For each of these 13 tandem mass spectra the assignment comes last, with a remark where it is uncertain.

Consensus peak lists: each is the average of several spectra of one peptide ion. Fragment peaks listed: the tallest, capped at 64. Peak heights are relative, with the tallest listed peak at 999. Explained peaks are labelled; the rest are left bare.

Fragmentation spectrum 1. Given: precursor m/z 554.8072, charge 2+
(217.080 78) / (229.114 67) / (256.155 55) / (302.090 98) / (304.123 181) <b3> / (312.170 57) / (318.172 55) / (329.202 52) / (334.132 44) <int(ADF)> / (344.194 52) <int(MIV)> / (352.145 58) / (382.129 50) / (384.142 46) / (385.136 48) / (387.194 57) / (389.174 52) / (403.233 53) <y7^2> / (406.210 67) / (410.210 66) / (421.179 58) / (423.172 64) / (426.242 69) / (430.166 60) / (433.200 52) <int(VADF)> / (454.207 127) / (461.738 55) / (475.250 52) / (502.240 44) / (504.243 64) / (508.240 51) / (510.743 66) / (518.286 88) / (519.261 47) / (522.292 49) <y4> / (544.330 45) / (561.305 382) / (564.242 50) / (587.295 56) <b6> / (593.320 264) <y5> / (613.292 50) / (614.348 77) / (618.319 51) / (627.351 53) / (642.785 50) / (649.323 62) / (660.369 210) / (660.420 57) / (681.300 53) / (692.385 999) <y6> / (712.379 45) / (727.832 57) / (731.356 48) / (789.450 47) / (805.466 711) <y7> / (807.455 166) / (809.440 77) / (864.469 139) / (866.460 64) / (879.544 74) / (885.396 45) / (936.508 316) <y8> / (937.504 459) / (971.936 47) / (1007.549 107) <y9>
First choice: TAMIVADFIK
Assignment confidence: confident
Mods: none
Backbone bonds with an ion: 6 of 9

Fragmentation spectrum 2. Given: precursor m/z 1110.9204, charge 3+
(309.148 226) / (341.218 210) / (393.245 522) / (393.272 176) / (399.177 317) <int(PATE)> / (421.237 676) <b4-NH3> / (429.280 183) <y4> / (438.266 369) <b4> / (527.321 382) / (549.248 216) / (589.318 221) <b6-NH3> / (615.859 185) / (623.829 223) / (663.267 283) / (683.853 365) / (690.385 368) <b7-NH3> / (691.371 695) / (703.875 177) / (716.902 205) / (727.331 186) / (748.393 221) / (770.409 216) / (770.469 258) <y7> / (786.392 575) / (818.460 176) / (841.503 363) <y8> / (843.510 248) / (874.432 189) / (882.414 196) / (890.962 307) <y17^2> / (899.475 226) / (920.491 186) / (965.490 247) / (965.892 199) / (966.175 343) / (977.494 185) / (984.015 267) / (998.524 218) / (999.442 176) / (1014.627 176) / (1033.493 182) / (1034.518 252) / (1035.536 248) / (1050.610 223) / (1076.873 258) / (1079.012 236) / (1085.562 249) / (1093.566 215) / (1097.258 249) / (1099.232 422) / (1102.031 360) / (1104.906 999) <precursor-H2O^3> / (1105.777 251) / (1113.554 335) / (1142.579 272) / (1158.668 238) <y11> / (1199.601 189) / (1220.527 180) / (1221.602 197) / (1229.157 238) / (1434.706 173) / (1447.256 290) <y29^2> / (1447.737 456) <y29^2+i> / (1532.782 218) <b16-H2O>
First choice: QPIVPATEVIDTTGAGDTFTSAFAVALVEGKPK
Assignment confidence: possible

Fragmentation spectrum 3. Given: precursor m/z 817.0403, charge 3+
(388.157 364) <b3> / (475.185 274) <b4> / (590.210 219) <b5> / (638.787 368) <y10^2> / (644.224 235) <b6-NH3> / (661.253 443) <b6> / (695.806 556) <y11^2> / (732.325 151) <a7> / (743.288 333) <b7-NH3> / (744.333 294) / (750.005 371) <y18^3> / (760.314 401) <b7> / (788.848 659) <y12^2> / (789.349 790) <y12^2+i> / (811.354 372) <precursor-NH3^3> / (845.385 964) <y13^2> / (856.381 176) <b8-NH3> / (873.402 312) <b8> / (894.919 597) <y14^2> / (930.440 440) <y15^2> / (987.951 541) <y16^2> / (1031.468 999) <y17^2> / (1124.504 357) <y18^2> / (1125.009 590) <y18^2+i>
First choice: SNWSDAVLWNPHLQMEAC[+57.0215]YK
Assignment confidence: probable
Mods: carbamidomethylation on C18
Backbone bonds with an ion: 9 of 19

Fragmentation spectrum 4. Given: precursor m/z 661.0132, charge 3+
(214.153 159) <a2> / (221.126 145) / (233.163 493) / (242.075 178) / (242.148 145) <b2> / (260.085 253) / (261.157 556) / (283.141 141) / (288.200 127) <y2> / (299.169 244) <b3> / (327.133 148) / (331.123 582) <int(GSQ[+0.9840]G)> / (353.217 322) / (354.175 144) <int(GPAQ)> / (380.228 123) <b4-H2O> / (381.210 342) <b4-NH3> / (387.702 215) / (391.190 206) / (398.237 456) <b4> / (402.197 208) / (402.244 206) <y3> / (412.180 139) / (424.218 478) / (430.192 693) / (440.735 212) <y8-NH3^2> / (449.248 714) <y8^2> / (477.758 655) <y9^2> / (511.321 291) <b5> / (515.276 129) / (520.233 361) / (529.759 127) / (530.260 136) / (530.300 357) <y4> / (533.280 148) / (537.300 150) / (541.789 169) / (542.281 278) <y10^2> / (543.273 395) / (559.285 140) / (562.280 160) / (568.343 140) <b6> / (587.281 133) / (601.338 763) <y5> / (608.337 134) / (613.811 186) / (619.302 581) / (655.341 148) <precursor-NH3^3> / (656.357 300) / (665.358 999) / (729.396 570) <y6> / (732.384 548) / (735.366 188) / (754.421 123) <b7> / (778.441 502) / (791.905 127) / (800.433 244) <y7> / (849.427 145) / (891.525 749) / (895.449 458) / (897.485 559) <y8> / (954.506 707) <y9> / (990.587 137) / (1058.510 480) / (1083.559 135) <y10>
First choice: QIGVIGWGSQ[+0.9840]GPAQAQNLR
Assignment confidence: confident
Mods: deamidation on Q10
Backbone bonds with an ion: 15 of 18

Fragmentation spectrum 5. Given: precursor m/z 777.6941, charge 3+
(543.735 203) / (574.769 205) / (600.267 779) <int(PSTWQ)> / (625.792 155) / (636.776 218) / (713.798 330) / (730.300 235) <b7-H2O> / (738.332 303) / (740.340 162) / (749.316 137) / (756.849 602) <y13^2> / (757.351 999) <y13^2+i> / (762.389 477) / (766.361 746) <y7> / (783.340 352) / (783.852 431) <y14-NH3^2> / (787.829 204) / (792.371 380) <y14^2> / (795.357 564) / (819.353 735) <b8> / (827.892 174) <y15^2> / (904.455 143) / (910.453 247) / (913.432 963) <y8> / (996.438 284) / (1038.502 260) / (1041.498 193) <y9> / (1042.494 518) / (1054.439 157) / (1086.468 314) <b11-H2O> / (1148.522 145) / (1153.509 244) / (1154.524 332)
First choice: TSTSWNAAPSTWQFGQTFEGK
Assignment confidence: probable
Mods: none
Backbone bonds with an ion: 6 of 20

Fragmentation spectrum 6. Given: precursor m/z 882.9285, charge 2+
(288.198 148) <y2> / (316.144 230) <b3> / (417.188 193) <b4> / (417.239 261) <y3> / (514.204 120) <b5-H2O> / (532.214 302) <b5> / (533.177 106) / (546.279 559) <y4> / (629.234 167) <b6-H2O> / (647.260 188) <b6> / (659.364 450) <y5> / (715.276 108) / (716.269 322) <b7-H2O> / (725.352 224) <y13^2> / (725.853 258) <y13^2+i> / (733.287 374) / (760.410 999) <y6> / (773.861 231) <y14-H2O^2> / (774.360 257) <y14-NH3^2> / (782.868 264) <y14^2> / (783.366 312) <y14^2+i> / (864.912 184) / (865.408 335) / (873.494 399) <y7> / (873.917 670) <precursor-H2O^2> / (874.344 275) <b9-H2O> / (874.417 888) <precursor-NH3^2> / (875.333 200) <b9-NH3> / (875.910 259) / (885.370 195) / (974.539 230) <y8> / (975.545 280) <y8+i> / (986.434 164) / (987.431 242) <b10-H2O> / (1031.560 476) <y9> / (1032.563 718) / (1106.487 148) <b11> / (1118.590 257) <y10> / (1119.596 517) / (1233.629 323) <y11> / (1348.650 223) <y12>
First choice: SLDTDN[+0.9840]SGTITLEELR
Assignment confidence: confident
Mods: deamidation on N6
Backbone bonds with an ion: 13 of 15

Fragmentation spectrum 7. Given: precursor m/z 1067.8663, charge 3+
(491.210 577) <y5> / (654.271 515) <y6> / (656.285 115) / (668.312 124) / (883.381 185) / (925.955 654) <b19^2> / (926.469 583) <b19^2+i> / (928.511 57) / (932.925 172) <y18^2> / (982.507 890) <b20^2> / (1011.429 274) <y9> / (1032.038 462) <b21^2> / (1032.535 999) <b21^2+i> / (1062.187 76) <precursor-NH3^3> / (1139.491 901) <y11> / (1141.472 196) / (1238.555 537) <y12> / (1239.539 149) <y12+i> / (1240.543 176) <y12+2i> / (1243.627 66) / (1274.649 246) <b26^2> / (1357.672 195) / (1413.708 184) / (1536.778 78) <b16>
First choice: TSGMAALAAVTHLLQAGQEIVAGEDIYGGSDR
Assignment confidence: probable
Mods: none
Backbone bonds with an ion: 8 of 31

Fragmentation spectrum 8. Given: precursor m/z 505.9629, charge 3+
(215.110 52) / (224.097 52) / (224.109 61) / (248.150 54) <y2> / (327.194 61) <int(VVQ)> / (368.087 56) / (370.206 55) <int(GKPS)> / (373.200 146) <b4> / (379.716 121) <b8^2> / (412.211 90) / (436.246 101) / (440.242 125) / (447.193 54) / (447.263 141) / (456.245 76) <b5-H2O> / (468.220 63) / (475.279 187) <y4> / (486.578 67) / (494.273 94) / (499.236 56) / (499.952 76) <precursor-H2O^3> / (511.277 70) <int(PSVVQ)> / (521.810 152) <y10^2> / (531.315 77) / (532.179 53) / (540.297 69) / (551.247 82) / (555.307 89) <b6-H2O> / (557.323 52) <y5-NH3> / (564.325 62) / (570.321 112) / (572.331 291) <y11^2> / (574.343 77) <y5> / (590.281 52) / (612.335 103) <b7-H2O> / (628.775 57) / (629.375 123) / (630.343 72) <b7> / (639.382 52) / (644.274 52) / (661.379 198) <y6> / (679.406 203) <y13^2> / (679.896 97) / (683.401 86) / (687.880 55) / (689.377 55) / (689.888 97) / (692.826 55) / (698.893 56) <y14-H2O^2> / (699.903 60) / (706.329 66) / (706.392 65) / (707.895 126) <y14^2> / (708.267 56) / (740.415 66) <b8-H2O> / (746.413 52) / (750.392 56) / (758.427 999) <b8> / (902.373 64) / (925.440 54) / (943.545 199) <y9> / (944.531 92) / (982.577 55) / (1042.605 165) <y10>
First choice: TGTLTVGKPSVVQTK
Assignment confidence: confident
Mods: none
Backbone bonds with an ion: 11 of 14

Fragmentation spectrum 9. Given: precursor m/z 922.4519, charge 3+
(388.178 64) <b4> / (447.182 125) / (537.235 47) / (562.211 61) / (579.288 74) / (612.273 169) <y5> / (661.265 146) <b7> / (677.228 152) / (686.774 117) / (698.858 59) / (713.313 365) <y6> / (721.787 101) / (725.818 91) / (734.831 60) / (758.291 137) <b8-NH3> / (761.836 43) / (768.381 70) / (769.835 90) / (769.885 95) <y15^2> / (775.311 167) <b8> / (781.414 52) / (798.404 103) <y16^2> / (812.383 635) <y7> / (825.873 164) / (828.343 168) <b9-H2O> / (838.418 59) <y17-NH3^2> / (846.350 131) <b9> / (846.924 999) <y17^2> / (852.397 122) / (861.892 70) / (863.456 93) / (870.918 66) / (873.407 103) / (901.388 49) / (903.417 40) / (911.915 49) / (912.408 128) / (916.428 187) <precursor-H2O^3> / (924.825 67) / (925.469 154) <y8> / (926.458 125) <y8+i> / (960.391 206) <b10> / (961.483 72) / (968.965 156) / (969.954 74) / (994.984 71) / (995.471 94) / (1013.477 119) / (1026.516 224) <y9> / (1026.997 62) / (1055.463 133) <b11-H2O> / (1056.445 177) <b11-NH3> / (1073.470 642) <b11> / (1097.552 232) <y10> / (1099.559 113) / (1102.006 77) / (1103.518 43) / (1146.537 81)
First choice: TASQSDANANLPGPGSSLATLVTM[+15.9949]FGNK
Assignment confidence: confident
Mods: oxidation on M24
Backbone bonds with an ion: 14 of 27

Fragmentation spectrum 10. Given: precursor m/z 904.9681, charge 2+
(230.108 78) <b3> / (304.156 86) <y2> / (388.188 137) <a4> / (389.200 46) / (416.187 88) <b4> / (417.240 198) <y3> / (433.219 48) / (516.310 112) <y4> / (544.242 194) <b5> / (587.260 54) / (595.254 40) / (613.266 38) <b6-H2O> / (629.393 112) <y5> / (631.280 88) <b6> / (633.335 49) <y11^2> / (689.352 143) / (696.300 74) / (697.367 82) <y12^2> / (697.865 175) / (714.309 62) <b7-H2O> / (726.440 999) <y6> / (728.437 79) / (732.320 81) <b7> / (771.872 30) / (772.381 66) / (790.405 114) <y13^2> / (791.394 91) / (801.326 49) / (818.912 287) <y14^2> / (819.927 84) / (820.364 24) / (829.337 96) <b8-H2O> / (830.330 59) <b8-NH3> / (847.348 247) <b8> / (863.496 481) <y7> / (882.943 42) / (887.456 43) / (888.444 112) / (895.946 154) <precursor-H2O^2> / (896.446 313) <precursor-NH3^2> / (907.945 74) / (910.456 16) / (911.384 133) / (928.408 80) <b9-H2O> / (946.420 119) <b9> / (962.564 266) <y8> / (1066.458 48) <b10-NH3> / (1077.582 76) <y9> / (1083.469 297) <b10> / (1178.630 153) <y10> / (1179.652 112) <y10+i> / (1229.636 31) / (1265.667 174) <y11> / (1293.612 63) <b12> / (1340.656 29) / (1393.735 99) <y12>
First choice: TAGWQSTDVHPLVIER
Assignment confidence: confident
Mods: none
Backbone bonds with an ion: 13 of 15

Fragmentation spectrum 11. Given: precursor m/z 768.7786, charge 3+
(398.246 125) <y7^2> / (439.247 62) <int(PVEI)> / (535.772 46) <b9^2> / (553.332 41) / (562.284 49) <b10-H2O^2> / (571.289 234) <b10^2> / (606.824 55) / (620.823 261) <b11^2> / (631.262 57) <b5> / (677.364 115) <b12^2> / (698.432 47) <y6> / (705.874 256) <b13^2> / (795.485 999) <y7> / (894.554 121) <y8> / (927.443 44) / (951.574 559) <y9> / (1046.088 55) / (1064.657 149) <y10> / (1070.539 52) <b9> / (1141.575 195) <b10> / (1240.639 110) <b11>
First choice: TLDWDKPTLAVLGVPVEILPK
Assignment confidence: probable
Mods: none
Backbone bonds with an ion: 8 of 20

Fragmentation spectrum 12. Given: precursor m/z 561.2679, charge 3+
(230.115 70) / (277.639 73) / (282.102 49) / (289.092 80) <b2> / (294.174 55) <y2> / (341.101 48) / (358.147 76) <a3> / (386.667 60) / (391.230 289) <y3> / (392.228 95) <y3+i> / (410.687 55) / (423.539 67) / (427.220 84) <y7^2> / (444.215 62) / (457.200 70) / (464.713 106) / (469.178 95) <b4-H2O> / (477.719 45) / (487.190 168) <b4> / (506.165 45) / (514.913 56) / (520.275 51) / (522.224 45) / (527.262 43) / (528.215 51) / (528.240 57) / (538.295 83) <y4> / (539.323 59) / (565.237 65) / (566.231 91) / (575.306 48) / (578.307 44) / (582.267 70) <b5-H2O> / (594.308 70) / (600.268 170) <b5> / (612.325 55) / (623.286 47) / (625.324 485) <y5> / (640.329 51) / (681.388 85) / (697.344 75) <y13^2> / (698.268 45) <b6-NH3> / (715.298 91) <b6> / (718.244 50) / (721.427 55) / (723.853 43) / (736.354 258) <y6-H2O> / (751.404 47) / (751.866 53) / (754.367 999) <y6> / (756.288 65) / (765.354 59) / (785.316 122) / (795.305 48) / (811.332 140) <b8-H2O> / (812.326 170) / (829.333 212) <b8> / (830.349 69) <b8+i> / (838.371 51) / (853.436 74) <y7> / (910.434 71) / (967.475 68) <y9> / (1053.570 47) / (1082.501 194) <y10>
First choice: QC[+57.0215]PTIDGGVESFPFK
Assignment confidence: confident
Mods: carbamidomethylation on C2
Backbone bonds with an ion: 10 of 14

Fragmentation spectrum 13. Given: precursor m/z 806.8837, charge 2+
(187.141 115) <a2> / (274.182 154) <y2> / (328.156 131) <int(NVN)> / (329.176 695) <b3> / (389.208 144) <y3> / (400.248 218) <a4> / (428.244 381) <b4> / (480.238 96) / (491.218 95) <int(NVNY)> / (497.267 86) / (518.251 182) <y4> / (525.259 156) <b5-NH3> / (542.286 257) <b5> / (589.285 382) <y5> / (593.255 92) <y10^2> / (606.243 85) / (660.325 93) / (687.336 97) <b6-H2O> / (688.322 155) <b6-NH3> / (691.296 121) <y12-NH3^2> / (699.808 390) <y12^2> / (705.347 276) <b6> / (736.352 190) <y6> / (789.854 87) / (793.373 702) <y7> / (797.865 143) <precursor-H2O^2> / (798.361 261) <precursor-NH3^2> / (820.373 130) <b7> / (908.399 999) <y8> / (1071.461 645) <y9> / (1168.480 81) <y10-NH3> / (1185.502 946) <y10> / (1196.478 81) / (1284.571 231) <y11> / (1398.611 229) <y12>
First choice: TINVNYDGFAEDVR
Assignment confidence: confident
Mods: none
Backbone bonds with an ion: 11 of 13

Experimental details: Species: Zea mays. MS2 fragmentation method: CID.